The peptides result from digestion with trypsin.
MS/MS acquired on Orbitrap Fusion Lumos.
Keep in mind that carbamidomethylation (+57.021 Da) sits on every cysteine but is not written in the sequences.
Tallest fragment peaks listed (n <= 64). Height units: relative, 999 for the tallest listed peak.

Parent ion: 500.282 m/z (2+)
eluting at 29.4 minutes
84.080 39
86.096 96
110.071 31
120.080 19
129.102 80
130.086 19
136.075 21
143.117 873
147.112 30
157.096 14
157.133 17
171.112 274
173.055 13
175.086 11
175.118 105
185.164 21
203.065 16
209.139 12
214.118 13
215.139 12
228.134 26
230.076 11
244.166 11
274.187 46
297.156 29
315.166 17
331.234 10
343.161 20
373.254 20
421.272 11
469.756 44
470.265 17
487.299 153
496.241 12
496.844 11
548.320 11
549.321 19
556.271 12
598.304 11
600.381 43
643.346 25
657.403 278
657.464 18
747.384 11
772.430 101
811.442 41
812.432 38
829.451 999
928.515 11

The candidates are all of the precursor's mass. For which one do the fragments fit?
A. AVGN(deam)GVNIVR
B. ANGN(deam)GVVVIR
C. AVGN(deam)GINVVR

Choice C, AVGN(deam)GINVVR.

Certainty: very strong, 99%
Annotation: 175.118 is y1; 274.187 is y2; 373.254 is y3; 487.299 is y4; 600.381 is y5; 657.403 is y6; 772.430 is y7; 829.451 is y8; 928.515 is y9; 171.112 is b2; 228.134 is b3; 343.161 is b4; 812.432 is y8-17; 496.241 is b6-17; 143.117 is a2; 315.166 is a4; 129.102 is int. VG-28; 157.096 is int. VG; 173.055 is int. GN(deam); 214.118 is int. NV; 230.076 is int. GN(deam)G; 86.096 is immonium L/I